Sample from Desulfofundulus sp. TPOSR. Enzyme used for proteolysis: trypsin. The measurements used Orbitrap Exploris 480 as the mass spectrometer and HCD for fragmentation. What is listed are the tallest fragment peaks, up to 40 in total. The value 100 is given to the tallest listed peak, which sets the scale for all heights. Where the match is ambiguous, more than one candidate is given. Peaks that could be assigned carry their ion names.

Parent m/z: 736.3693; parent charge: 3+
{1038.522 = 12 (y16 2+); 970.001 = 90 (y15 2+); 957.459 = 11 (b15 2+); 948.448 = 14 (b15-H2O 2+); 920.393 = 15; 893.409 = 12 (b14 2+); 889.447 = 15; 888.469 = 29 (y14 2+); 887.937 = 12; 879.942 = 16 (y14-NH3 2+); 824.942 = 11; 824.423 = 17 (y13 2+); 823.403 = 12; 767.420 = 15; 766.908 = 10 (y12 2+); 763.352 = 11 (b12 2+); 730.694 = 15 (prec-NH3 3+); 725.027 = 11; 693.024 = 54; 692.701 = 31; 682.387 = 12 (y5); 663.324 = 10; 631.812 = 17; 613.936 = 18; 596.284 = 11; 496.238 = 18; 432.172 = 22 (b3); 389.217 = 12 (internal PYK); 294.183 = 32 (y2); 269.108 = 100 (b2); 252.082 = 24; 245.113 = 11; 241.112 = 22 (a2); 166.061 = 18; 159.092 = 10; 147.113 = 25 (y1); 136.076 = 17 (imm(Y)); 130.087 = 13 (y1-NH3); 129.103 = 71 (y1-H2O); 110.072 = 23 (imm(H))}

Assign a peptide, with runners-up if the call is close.
MHYQDELHRPAFPYKFK (secure)